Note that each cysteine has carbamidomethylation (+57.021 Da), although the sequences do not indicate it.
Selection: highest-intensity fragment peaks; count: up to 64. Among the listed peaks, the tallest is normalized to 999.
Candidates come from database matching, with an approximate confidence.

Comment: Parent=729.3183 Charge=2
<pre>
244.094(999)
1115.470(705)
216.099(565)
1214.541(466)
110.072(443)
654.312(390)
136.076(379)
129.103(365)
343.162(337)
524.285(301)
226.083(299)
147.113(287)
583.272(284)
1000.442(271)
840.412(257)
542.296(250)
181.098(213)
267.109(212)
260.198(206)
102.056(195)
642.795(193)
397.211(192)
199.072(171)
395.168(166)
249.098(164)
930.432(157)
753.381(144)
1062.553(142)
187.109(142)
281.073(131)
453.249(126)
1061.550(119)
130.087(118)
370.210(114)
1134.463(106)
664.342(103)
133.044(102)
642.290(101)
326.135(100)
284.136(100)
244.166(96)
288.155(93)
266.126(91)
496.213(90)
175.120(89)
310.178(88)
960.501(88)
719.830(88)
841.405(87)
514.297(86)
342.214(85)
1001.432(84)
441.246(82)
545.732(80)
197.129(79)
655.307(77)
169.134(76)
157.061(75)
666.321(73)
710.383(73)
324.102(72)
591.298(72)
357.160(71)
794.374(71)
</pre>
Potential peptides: {"NEVDCSVAGESYK": 0.99}
Molecular formula: C59H92N16O25S
Calculated monoisotopic mass: 1456.6140 Da
Matched intensity: 55%
Bonds covered: 10 of 12
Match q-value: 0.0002
From protein: Uncharacterized protein (NEMVEDRAFT_v1g200173, A7RPI9)
Position in protein: 68-80
Species: Nematostella vectensis
Measured neutral mass: 1456.622 Da
Peaks accounted for: 147.113: y1 +K, 310.178: y2 +Y, 397.211: y3 +S, 583.272: y5 +GE, 654.312: y6 +A, 753.381: y7 +V, 840.412: y8 +S, 1000.442: y9 +C, 1115.470: y10 +D, 1214.541: y11 +V, 244.094: b2 +NE, 343.162: b3 +V, 129.103: y1-H2O, 130.087: y1-NH3, 226.083: b2-H2O, 326.135: b3-NH3, 216.099: a2, 187.109: internal SV, 102.056: imm E, 133.044: imm C(cam), 136.076: imm Y

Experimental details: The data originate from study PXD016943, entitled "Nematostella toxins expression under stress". Species: Nematostella vectensis. The sample: material: whole polyps (3 females pooled); strain: North Carolina population; treatment: control (20 °C, normal conditions). Digestion enzyme: trypsin. Spectra were acquired by HCD fragmentation; the instrument was Q Exactive.